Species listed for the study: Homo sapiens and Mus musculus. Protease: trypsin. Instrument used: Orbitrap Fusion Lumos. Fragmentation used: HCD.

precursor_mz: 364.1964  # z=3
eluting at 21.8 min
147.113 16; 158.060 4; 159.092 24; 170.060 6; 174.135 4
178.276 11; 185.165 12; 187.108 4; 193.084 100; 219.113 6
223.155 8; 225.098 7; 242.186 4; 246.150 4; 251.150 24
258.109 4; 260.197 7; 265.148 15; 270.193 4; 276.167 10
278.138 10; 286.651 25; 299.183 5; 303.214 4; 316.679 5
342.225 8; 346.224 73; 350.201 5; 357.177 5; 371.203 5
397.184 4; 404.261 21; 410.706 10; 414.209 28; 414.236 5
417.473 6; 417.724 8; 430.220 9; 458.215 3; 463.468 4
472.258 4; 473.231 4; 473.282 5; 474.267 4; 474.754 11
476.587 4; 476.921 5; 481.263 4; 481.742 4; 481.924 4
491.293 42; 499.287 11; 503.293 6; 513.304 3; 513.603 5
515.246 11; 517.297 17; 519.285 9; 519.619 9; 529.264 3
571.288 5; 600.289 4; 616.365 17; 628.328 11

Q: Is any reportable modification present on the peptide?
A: Modified: yes (carbamylation on the N-terminus).

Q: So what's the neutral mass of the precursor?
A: 1089.567 Da; that is (m/z − 1.00728) times 3.

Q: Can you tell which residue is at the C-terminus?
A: Lysine, K.

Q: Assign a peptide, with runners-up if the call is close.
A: [Carbamyl]-VRDWSTRK, 85%; alternatively something unlisted, 15%

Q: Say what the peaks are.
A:
ion	m/z
y_1	147.113
imm(W)	159.092
y_4^2+	246.150
b_2	299.183
y_2	303.214
b_3-NH3	397.184
y_3	404.261
b_3	414.209
internal RDW	458.215
y_4-H2O	473.282
y_4-NH3	474.267
y_7^2+	474.754
y_4	491.293
b_4	600.289

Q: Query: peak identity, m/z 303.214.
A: The peak at m/z 303.214 belongs to y_2, i.e. the last 2 residues (RK), charge 1+.

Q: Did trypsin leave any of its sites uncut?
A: 2 left uncut: after R2 and R7.

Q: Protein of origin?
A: Scaffold protein ILK (ILK, Q13418, Homo sapiens), residues 224 to 231 (shared; other genes: 1).